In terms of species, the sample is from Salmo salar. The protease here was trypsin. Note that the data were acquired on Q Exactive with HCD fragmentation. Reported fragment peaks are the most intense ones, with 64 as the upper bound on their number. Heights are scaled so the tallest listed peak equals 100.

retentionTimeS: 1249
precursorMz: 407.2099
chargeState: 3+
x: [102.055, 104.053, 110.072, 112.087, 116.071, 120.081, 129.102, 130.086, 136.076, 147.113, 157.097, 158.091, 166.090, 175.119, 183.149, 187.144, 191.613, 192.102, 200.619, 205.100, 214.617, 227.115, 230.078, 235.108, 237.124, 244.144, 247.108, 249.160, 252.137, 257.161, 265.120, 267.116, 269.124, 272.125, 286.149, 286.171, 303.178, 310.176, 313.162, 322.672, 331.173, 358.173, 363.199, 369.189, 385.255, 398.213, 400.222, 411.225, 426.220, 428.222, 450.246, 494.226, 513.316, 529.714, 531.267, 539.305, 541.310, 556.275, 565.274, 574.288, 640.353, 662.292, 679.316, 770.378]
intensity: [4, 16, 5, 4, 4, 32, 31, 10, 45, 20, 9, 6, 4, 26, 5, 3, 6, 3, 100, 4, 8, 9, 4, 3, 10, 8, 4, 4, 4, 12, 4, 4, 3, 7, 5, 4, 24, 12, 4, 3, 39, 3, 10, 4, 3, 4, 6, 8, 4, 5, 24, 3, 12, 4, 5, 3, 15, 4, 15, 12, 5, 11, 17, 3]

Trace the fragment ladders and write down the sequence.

Neutral precursor mass: 1218.608 Da, from m/z 407.2099 at charge 3+.

The y series is read from the C-terminus and starts from water plus a proton (19.018):
y1 175.119: +156.101 = R
y2 303.178: +128.059 = Q
y3 450.246: +147.068 = F
y4 565.274: +115.028 = D
y5 679.316: +114.042 = N
MH+ - last y ion: 540.30 = an unread stretch

We read the b series from the N-terminus, starting from a proton (1.007):
b2 244.144: +243.137 = a gap that fits D + K, or R + S (order open)
b3 331.173: +87.029 = S
b4 428.222: +97.049 = P
b5 541.310: +113.088 = L/I
b7 770.378: +229.068 = a gap that fits D + N (order open)
Spacing between the final b ion and MH+ minus water: 431.23 = an unread stretch

Reading, N- to C-terminus: <gap 243.137>SPLNDFQR (unresolved stretches are given as masses). Each L may be isoleucine.

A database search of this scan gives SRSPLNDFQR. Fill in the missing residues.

The gap of 243.137 is SR, calculated 243.133.
The whole peptide comes to 1218.611 Da, against 1218.608 measured.

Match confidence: confident, 99%
Ion assignments: b3 at 331.173, Imm-F at 120.081, y1 at 175.119, y3 at 450.246, y2 at 303.178, y5 at 679.316, b5 at 541.310, y4 at 565.274, a5 at 513.316, y5-17 at 662.292, b2-17 at 227.115, b4^2 at 214.617, b2 at 244.144, y1-17 at 158.091, b4 at 428.222, y2-17 at 286.149, b3-18 at 313.162, b3^2 at 166.090, Imm-R-17 at 112.087, b7 at 770.378